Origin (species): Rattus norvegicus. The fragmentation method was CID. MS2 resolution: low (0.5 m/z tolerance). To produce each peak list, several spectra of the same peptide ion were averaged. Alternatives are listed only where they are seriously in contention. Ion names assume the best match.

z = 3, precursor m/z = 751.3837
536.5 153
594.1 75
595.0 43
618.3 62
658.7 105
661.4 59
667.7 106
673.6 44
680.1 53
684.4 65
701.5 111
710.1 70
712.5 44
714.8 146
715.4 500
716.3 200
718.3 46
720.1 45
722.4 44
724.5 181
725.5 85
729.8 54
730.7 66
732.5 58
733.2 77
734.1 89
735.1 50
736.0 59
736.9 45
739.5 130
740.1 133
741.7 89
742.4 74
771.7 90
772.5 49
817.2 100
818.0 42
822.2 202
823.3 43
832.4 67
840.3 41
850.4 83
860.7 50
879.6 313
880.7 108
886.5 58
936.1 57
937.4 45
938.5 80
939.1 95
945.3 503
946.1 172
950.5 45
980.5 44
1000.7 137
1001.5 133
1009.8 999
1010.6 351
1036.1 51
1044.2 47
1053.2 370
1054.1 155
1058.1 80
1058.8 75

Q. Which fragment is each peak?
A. y17++ at 1009.8, y16++ at 945.3, y12++ at 715.4, y18++ at 1053.2, y15++ at 879.6, y14++ at 822.2, y9++ at 536.5, y17-H2O++ at 1000.7, b13++ at 740.1, y11++ at 658.7, y13++ at 771.7, b8 at 937.4

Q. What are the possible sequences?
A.
* FSEMDTLLEDPVTKEEIKK, confident

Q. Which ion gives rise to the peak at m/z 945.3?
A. It is y16++ at m/z 945.3: the last 16 residues (MDTLLEDPVTKEEIKK), charge 2+.